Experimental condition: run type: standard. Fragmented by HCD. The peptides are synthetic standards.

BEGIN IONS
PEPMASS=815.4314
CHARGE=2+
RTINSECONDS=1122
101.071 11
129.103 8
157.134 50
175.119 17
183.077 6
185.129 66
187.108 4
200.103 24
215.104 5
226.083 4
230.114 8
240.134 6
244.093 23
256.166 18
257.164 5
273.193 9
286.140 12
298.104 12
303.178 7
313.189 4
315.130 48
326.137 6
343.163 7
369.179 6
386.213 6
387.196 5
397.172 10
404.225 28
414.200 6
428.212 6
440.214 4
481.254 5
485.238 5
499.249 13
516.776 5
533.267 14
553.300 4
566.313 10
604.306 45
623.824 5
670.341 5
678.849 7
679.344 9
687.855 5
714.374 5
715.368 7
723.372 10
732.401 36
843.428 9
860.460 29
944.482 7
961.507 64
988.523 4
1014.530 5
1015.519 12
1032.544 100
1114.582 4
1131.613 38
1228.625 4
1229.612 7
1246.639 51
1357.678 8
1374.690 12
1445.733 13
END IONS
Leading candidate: ALAQDVATQKAETQR - 0.99
Calculated mass: 1628.8482 Da; Error: +0.0 ppm; Cleavages seen: 13 of 14
Assignments:
101.07: immonium Q
157.13: a2
175.12: y1
185.13: b2
187.11: internal-DV-CO
200.10: internal-AQ
215.10: internal-DV
230.11: internal-TQ
244.09: internal-QD
256.17: b3
257.16: internal-QK
286.14: internal-DVA
303.18: y2
313.19: internal-LAQ
315.13: internal-AQD
343.16: internal-QDV
386.21: y3-H2O
387.20: y3-NH3
404.23: y3
414.20: internal-AQDV
428.21: internal-LAQD
481.25: y8++
499.25: b5
516.78: y9++
533.27: y4
566.31: y10++
604.31: y5
623.82: y11++
678.85: y12-H2O++
679.34: y12-NH3++
687.86: y12++
715.37: y6-NH3
723.37: y13++
732.40: y6
843.43: y7-NH3
860.46: y7
944.48: y8-NH3
961.51: y8
1014.53: y9-H2O
1015.52: y9-NH3
1032.54: y9
1114.58: y10-NH3
1131.61: y10
1228.63: y11-H2O
1229.61: y11-NH3
1246.64: y11
1357.68: y12-NH3
1374.69: y12
1445.73: y13